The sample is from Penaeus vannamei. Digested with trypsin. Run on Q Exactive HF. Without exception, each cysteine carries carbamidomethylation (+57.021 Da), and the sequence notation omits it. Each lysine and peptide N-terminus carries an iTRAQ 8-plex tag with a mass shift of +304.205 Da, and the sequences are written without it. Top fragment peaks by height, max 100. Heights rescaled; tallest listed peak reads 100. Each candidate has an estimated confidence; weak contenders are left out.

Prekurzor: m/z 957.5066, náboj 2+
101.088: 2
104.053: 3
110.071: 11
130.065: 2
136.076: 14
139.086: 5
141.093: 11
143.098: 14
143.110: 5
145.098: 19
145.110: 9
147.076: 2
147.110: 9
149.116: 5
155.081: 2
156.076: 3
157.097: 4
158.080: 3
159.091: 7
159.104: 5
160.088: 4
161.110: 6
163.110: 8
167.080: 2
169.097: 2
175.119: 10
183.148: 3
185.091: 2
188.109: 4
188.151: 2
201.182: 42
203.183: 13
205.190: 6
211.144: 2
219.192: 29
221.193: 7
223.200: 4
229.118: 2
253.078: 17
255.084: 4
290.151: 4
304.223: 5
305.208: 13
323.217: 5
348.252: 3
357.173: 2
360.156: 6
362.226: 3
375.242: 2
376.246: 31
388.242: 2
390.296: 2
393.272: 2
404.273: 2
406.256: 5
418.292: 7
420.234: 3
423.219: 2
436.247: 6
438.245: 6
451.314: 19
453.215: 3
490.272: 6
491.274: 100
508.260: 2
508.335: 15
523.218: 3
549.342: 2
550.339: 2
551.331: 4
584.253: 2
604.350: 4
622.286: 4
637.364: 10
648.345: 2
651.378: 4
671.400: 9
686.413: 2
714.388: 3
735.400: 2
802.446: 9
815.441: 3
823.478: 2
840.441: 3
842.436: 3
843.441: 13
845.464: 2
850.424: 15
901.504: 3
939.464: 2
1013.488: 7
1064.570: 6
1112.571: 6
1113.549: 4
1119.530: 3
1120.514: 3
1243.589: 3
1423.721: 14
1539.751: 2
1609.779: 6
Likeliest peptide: ADPFDYVMYGK
ID confidence: 90%
Modified residues: only the fixed ones; Chemical formula: C75[13C]14H132N18[15N]2O24S; Cleavages seen: 9 of 10; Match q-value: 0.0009; Source protein: DNA-directed RNA polymerases I, II, and III subunit RPABC3 (POLR2H, A0A649UEU5); Location: 86-96; Order not fixed by the main ion series: P3-F4
Assignments: 451.314 (y1+), 508.335 (y2+), 671.400 (y3+), 802.446 (y4+), 901.504 (y5+), 1064.570 (y6+), 1423.721 (y9+), 376.246 (b1+), 491.274 (b2+), 735.400 (b4+), 850.424 (b5+), 1013.488 (b6+), 1112.571 (b7+), 1243.589 (b8+), 348.252 (a1+), 360.156 (internal-DPF), 523.218 (internal-PFDY), 622.286 (internal-PFDYV), 104.053 (Imm-M), 136.076 (Imm-Y)